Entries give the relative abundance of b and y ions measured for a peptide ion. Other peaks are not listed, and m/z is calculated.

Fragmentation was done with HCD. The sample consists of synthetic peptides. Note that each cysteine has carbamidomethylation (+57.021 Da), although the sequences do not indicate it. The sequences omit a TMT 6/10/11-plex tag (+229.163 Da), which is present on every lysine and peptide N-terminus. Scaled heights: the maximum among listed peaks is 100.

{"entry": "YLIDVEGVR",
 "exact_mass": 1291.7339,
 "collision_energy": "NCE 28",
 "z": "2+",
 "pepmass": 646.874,
 "peaks": {"175.119": [30, "y1"], "274.187": [1, "y2"], "331.209": [51, "y3"], "393.234": [25, "b1"], "460.251": [3, "y4"], "506.318": [18, "b2"], "559.320": [100, "y5"], "619.402": [13, "b3"], "674.347": [9, "y6"], "734.429": [90, "b4"], "787.431": [12, "y7"], "833.497": [10, "b5"], "900.515": [17, "y8"], "962.540": [30, "b6"], "1019.561": [13, "b7"], "1118.630": [9, "b8"]}}

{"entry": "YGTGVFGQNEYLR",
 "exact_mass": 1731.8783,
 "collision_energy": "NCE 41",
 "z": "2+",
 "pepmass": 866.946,
 "peaks": {"175.119": [100, "y1"], "288.203": [12, "y2"], "393.234": [38, "b1"], "450.255": [23, "b2"], "451.266": [42, "y3"], "551.303": [22, "b3"], "563.288": [3, "y9^2"], "580.309": [15, "y4"], "608.324": [70, "b4"], "694.352": [7, "y5"], "707.393": [87, "b5"], "822.410": [4, "y6"], "854.461": [31, "b6"], "879.432": [16, "y7"], "911.482": [22, "b7"], "1026.500": [14, "y8"], "1039.541": [14, "b8"], "1125.569": [8, "y9"], "1153.584": [7, "b9"], "1182.590": [11, "y10"], "1282.627": [5, "b10"], "1283.638": [5, "y11"], "1340.659": [16, "y12"]}}

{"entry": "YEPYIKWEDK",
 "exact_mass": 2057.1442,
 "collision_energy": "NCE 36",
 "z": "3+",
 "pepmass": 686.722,
 "peaks": {"376.276": [74, "y1"], "393.234": [35, "b1"], "491.303": [22, "y2"], "522.276": [81, "b2"], "582.345": [20, "y5^2"], "619.329": [6, "b3"], "620.345": [21, "y3"], "626.871": [30, "b6^2"], "638.887": [12, "y6^2"], "719.910": [11, "b7^2"], "720.419": [11, "y7^2"], "768.945": [100, "y8^2"], "782.392": [19, "b4"], "784.432": [16, "b8^2"], "806.425": [40, "y4"], "833.466": [25, "y9^2"], "841.945": [49, "b9^2"], "895.476": [13, "b5"], "1163.682": [10, "y5"], "1252.734": [1, "b6"], "1276.767": [3, "y6"], "1439.830": [1, "y7"], "1536.883": [3, "y8"]}}

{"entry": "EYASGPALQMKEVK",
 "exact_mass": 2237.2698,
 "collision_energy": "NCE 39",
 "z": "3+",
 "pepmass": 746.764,
 "peaks": {"359.213": [100, "b1"], "376.276": [73, "y1"], "475.344": [40, "y2"], "481.326": [9, "y4^2"], "522.276": [44, "b2"], "546.846": [16, "y5^2"], "593.313": [43, "b3"], "604.387": [25, "y3"], "610.875": [12, "y6^2"], "667.418": [10, "y7^2"], "680.345": [32, "b4"], "737.367": [54, "b5"], "751.462": [17, "y9^2"], "779.973": [14, "y10^2"], "817.952": [10, "b11^2"], "823.489": [13, "y11^2"], "834.419": [5, "b6"], "859.008": [12, "y12^2"], "882.474": [13, "b12^2"], "905.457": [28, "b7"], "932.008": [6, "b13^2"], "940.539": [13, "y13^2"], "961.645": [8, "y4"], "1018.541": [12, "b8"], "1092.685": [9, "y5"], "1146.599": [10, "b9"], "1220.744": [7, "y6"], "1277.640": [4, "b10"], "1404.865": [4, "y8"], "1501.918": [2, "y9"], "1558.939": [3, "y10"]}}

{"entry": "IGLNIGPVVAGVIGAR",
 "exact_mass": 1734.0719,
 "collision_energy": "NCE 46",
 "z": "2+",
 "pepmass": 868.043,
 "peaks": {"175.119": [58, "y1"], "246.156": [6, "y2"], "303.178": [12, "y3"], "343.254": [49, "b1"], "400.276": [79, "b2"], "416.262": [14, "y4"], "498.303": [1, "y11^2"], "513.360": [43, "b3"], "515.330": [5, "y5"], "572.352": [9, "y6"], "627.403": [100, "b4"], "643.389": [11, "y7"], "740.487": [21, "b5"], "742.457": [8, "y8"], "797.508": [62, "b6"], "841.525": [3, "y9"], "894.561": [2, "b7"], "938.578": [14, "y10"], "993.629": [12, "b8"], "995.600": [28, "y11"], "1092.698": [3, "b9"], "1108.684": [9, "y12"], "1163.735": [3, "b10"], "1220.756": [4, "b11"], "1222.727": [7, "y13"], "1335.811": [3, "y14"], "1392.832": [11, "y15"], "1560.968": [1, "b15"]}}

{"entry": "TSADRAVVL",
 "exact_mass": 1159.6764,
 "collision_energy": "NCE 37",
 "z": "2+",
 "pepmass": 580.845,
 "peaks": {"132.102": [13, "y1"], "231.170": [53, "y2"], "331.218": [35, "b1"], "380.711": [100, "b5^2"], "415.740": [5, "y8^2"], "416.230": [42, "b6^2"], "418.250": [18, "b2"], "465.764": [92, "b7^2"], "489.287": [39, "b3"], "515.298": [87, "b8^2"], "557.377": [93, "y5"], "604.314": [90, "b4"], "672.404": [5, "y6"], "760.415": [2, "b5"], "830.473": [28, "y8"], "930.521": [5, "b7"], "1029.589": [2, "b8"]}}

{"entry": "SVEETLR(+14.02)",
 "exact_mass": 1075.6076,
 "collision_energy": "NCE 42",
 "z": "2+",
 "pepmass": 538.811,
 "peaks": {"189.135": [100, "y1"], "302.219": [6, "y2"], "317.202": [19, "b1"], "403.266": [9, "y3"], "416.271": [14, "b2"], "532.309": [8, "y4"], "545.313": [17, "b3"], "661.352": [5, "y5"], "674.356": [22, "b4"], "760.420": [4, "y6"], "775.404": [16, "b5"]}}